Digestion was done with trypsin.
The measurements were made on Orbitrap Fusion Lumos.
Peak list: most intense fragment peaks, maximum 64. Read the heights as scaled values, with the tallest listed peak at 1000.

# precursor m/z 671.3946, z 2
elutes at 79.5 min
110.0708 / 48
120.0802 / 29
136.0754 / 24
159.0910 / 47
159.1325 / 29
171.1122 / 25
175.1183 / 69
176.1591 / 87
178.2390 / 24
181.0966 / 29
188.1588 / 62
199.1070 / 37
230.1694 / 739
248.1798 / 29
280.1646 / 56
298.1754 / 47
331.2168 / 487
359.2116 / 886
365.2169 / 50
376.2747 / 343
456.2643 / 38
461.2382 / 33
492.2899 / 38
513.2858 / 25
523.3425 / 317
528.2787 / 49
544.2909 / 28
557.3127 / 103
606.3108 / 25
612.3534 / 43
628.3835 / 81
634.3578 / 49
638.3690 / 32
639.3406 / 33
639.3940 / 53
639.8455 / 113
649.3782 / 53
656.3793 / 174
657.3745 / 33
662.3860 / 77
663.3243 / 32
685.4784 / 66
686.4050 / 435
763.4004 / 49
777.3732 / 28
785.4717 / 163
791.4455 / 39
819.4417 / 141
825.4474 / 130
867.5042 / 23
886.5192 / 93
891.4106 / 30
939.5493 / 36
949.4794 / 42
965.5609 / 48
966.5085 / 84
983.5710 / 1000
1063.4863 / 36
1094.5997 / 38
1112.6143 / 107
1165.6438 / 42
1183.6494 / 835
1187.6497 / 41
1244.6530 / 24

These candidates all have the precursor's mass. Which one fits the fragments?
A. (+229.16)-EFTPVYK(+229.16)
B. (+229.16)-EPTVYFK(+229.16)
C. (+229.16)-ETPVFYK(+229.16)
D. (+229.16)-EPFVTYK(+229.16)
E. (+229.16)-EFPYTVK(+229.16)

Answer: B

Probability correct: 0.99
Fragment ions:
120.0802  imm F
136.0754  imm Y
171.1122  internal-PT-CO
181.0966  internal-PT-H2O
199.1070  internal-PT
230.1694  tag ion
280.1646  internal-PTV-H2O
298.1754  internal-PTV
331.2168  a1
359.2116  b1
376.2747  y1
456.2643  b2
461.2382  internal-PTVY
492.2899  y6(2+)
523.3425  y2
557.3127  b3
628.3835  a4
638.3690  b4-H2O
656.3793  b4
662.3860  prec-H2O(2+)
686.4050  y3
785.4717  y4
791.4455  a5
819.4417  b5
886.5192  y5
965.5609  y6-H2O
966.5085  b6
983.5710  y6